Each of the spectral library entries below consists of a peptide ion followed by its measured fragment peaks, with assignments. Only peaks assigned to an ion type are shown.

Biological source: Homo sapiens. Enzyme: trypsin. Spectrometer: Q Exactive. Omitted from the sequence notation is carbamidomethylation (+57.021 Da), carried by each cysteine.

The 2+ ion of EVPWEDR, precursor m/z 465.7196
102.056,45 <a1>
175.119,205 <y1>
201.124,630 <a2>
211.108,47 <b2-H2O>
229.118,64 <b2>
256.144,145 <internal-PW-CO>
273.119,16 <y2-NH3>
284.140,116 <internal-PW>
290.146,149 <y2>
294.627,17 <y4-NH3(2+)>
351.664,999 <y5(2+)>
413.180,33 <internal-PWE>
419.188,302 <y3>
528.209,29 <internal-PWED>
588.241,23 <y4-NH3>
605.268,738 <y4>
685.294,41 <y5-NH3>
702.320,825 <y5>
ID confidence: confident

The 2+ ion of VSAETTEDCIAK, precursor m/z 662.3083
102.056,118 <E immonium>
169.096,452 <b2-H2O>
187.107,395 <b2>
203.103,74 <internal-TT>
218.148,189 <y2>
231.098,67 <internal-ET>
240.133,525 <b3-H2O>
258.143,152 <b3>
302.135,71 <internal-AET>
331.232,59 <y3>
389.165,54 <internal-SAET>
491.266,245 <y4>
560.253,85 <y10-H2O(2+)>
603.770,70 <y11-H2O(2+)>
606.290,304 <y5>
735.333,332 <y6>
836.382,618 <y7>
919.412,67 <y8-H2O>
937.430,999 <y8>
1048.463,181 <y9-H2O>
1066.472,439 <y9>
1119.498,50 <y10-H2O>
1137.509,522 <y10>
1206.532,94 <y11-H2O>
1224.541,446 <y11>
ID confidence: confident

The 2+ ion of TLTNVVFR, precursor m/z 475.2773
120.081,177 <F immonium>
175.117,176 <y1>
187.143,999 <a2>
197.126,28 <b2-H2O>
215.137,222 <b2>
216.096,92 <internal-TN>
305.160,61 <y2-NH3>
322.188,111 <y2>
404.232,25 <y3-NH3>
421.256,177 <y3>
520.326,116 <y4>
617.345,31 <y5-NH3>
634.367,220 <y5>
717.398,33 <y6-H2O>
735.415,831 <y6>
848.497,27 <y7>
ID confidence: confident